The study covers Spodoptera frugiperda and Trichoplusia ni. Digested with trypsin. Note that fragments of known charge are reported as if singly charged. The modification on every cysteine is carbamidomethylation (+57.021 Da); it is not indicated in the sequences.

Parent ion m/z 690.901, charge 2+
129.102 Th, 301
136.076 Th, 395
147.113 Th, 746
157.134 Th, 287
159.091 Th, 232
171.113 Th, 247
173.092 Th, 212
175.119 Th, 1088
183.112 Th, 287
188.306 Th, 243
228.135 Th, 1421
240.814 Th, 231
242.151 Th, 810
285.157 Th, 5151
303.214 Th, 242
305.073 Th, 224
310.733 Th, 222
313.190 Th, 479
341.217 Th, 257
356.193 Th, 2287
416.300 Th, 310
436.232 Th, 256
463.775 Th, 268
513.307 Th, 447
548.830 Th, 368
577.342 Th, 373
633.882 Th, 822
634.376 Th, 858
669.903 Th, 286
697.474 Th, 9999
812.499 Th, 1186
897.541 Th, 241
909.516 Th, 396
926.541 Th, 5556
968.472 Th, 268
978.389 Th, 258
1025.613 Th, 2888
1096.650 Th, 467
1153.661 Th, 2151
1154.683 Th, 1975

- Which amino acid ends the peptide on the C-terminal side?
  Arginine (R).

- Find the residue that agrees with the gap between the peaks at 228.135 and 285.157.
  Measured gap 57.022 versus residue mass 57.021: a match to glycine (G).

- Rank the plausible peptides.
  [Carbamyl]-ALGAVNDPALLKR
Confidence in the match: probable, 85%

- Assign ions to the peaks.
  y1 +R at 175.119 | y2 +K at 303.214 | y3 +L at 416.300 | y6 +PAL at 697.474 | y7 +D at 812.499 | y8 +N at 926.541 | y8^2+ at 463.775 | y9 +V at 1025.613 | y9^2+ at 513.307 | y10 +A at 1096.650 | y10^2+ at 548.830 | y11 +G at 1153.661 | y11^2+ at 577.342 | y12^2+ +L at 633.882 | b2 +[Carbamyl]-AL at 228.135 | b3 +G at 285.157 | b4 +A at 356.193 | y8-NH3 at 909.516 | internal LG at 171.113 | internal LGA at 242.151 | internal LGAV at 341.217

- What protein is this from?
  Aminopeptidase (LOC113501529, A0A7E5WDK4, Trichoplusia ni), residues 819 to 831.

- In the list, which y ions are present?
  y1, y2, y3, y6, y7, y8, y9, y10, y11 and y12.

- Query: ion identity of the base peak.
  The ion observed at m/z 697.474 is y6. It represents the last 6 residues (PALLKR), charge 1+.

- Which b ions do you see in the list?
  b2, b3 and b4.